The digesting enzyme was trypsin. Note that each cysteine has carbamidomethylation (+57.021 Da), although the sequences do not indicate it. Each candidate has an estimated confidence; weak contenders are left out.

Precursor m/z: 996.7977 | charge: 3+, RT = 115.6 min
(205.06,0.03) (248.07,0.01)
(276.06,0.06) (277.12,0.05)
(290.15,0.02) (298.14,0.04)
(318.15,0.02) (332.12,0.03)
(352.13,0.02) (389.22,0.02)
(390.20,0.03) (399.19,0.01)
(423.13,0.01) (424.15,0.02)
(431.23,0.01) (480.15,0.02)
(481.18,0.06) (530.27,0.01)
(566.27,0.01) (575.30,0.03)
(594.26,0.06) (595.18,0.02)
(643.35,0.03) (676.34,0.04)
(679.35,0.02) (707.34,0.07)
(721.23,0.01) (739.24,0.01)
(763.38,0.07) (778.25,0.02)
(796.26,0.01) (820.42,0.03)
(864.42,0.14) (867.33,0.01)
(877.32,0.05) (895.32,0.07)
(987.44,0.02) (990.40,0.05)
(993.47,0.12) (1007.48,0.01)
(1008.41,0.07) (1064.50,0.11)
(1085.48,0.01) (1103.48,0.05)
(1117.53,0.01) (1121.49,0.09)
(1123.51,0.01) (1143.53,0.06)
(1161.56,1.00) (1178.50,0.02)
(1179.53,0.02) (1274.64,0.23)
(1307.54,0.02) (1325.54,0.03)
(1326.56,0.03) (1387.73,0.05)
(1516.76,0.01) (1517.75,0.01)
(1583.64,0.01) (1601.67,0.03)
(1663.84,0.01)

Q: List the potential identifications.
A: DCFGDGSGVLLGM(ox)FEILPAETSTWVDR (prob. 0.99)

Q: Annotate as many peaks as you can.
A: 248.07 [a2], 276.06 [b2], 277.12 [internal FE], 290.15 [y2], 298.14 [internal PAE], 318.15 [internal LGM(ox)], 352.13 [internal GM(ox)F], 389.22 [y3], 390.20 [internal FEI], 399.19 [internal PAET], 423.13 [b3], 424.15 [internal M(ox)FE], 431.23 [internal LLGM(ox)], 480.15 [b4], 481.18 [internal GM(ox)FE], 575.30 [y4], 595.18 [b5], 676.34 [y5], 721.23 [b7-H2O], 739.24 [b7], 763.38 [y6], 778.25 [b8-H2O], 796.26 [b8], 864.42 [y7], 867.33 [a9], 877.32 [b9-H2O], 895.32 [b9], 990.40 [b10-H2O], 993.47 [y8], 1008.41 [b10], 1064.50 [y9], 1103.48 [b11-H2O], 1121.49 [b11], 1143.53 [y10-H2O], 1161.56 [y10], 1178.50 [b12], 1274.64 [y11], 1307.54 [b13-H2O], 1325.54 [b13], 1326.56 [b13 M+1], 1387.73 [y12], 1516.76 [y13], 1517.75 [y13 M+1], 1583.64 [b15-H2O], 1601.67 [b15], 1663.84 [y14]

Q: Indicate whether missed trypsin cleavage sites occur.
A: Zero missed sites.